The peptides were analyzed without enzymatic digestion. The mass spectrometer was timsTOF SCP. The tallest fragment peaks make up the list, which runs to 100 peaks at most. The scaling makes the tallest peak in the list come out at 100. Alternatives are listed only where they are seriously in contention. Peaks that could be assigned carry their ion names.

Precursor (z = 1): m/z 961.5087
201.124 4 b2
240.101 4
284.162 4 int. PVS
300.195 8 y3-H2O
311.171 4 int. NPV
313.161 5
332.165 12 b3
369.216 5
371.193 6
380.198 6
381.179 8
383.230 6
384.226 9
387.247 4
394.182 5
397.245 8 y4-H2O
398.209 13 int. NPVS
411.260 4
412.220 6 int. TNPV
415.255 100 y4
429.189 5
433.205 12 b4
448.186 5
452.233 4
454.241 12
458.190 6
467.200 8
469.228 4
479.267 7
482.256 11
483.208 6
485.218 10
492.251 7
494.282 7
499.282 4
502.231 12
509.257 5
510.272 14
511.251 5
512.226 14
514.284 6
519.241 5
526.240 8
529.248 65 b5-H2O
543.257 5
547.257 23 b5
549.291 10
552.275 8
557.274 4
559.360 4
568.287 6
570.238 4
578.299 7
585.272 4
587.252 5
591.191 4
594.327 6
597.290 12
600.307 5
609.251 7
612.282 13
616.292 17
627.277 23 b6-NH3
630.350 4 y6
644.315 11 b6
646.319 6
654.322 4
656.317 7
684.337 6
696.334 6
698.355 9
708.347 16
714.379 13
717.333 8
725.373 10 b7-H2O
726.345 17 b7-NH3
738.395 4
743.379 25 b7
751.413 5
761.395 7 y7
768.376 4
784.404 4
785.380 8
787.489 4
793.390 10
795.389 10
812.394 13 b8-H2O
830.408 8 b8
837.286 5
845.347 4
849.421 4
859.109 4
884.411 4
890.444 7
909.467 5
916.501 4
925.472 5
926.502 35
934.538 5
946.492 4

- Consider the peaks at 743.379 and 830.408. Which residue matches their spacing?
  The separation is 87.029, consistent with serine (S) at residue mass 87.032.

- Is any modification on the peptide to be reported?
  Nope.

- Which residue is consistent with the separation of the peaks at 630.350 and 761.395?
  With a residue mass of 131.040, methionine (M) matches the gap of 131.045.

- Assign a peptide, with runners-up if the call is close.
  SLMTNPVSI
How sure: near certain, 99%

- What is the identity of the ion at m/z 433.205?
  The peak at m/z 433.205 is assigned to b4, which represents the first 4 residues (SLMT), charge 1+.